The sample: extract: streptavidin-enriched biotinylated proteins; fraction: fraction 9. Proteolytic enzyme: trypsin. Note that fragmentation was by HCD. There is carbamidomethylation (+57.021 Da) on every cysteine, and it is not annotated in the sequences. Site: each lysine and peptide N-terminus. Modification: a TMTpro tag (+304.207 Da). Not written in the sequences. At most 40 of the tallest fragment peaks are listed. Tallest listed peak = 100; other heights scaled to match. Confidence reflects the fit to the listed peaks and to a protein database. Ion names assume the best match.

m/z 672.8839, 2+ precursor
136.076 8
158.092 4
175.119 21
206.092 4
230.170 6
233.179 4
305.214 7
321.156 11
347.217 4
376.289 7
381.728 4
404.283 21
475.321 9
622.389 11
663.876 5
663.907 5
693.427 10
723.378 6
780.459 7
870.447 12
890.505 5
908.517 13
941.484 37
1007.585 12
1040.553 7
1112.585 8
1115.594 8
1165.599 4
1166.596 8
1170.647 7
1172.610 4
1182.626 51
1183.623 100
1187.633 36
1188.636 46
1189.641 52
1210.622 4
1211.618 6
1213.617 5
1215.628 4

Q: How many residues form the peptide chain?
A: 9 residues.

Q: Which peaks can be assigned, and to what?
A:
mz,ion
175.119,y(1)
723.378,y(6)
870.447,y(7)
941.484,y(8)
404.283,b(1)
475.321,b(2)
622.389,b(3)
693.427,b(4)
780.459,b(5)
908.517,b(6)
1007.585,b(7)
1170.647,b(8)
158.092,y(1)-NH3
321.156,y(2)-NH3
890.505,b(6)-H2O
376.289,a(1)
663.876,parent-H2O²⁺
136.076,imm Y
305.214,whole tag

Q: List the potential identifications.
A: VAFASQVYR
Assignment confidence: secure